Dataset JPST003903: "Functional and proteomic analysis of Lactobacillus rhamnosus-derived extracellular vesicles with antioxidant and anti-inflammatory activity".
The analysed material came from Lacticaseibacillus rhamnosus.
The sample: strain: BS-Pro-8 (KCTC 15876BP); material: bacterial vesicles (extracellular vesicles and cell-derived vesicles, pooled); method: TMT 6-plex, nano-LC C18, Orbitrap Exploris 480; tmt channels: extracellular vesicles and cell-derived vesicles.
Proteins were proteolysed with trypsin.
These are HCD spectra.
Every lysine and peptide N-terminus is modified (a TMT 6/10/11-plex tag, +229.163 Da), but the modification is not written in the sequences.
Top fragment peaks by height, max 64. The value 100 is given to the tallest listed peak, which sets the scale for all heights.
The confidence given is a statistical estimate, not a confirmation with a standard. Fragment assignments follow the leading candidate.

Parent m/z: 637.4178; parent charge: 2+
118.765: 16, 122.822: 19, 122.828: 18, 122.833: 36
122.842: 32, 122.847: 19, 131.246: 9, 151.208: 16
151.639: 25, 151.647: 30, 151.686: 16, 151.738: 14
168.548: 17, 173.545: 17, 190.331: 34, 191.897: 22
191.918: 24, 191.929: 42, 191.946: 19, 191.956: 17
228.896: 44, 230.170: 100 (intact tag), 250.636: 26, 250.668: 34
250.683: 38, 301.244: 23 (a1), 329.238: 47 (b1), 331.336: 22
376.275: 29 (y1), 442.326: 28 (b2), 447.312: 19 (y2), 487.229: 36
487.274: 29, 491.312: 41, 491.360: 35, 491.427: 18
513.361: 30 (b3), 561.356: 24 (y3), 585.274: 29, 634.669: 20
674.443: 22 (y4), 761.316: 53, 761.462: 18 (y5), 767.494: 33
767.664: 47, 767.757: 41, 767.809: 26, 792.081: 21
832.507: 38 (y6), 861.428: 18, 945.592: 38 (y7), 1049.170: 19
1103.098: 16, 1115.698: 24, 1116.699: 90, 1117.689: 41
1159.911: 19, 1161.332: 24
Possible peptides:
* VLASLNAK	0.99
PTMs: only the fixed ones
Calculated monoisotopic mass: 1272.8171 Da
Precursor error: +3.1 ppm
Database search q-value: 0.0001
Order not shown by the fragments: none